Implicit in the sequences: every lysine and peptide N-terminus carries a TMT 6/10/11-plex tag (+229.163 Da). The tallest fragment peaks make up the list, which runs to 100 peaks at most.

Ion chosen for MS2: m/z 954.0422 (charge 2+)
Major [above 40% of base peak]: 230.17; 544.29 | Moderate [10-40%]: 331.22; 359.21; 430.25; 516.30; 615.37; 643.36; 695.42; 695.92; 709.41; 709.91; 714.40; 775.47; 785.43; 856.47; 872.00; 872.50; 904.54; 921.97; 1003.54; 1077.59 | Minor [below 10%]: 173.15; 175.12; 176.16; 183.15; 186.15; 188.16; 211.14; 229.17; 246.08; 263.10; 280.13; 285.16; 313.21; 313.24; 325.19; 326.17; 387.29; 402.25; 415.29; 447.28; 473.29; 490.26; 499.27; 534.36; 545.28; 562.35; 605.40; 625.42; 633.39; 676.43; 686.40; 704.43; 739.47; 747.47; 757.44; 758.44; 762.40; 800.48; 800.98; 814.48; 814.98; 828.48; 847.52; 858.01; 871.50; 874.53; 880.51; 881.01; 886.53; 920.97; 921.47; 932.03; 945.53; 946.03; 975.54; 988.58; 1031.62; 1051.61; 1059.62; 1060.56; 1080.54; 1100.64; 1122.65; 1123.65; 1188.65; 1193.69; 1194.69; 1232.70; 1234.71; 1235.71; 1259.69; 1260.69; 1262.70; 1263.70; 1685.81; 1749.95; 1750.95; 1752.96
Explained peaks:
- 230.17: cleaved tag
- 544.29: b3
- 714.40: b5
- 643.36: b4
- 359.21: b1
- 709.91: b10^2+ M+1
- 785.43: b6
- 709.41: b10^2+
- 856.47: b7
- 615.37: a4
- 430.25: b2
- 331.22: a1
- 904.54: y6
- 1003.54: b8
- 516.30: a3
- 415.29: internal GK
- 402.25: a2
- 1051.61: y7
- 633.39: internal AFGK
- 183.15: internal PI-CO
- 490.26: y4
- 280.13: y2
- 1060.56: b9
- 562.35: internal FGK
- 814.98: b12^2+ M+1
- 1123.65: y8 M+1
- 1122.65: y8
- 847.52: y5
- 1194.69: y9 M+1
- 1193.69: y9
- 325.19: internal PIN
- 946.03: precursor-NH3^2+ M+1
- 211.14: internal PI
- 686.40: a5
- 871.50: b13^2+
- 263.10: y2-NH3
- 814.48: b12^2+
- 757.44: a6
- 945.53: precursor-NH3^2+
- 828.48: a7
- 975.54: a8
- 625.42: internal GKPI
- 285.16: internal ANV
- 387.29: internal GK-CO
Peptide candidates:
1) EANVAAAFGKPINF | confident, 99%
Modified residues: only the fixed ones; Chemical formula: C83[13C]8H141N19[15N]2O23; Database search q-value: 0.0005; Protein's organism: Drosophila melanogaster; Measured neutral mass: 1906.070 Da; Residues whose order the peaks leave open: P11-I12

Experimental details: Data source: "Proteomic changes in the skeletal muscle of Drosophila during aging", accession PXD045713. The sample was sourced from Drosophila melanogaster. Experimental condition: run type: fraction series; strain: w1118; material: thorax (skeletal muscle), male; mixed conditions: age 1 week and 8 weeks; fraction: 2. Cleaved with trypsin. The instrument was Orbitrap Fusion, and the fragmentation method was HCD.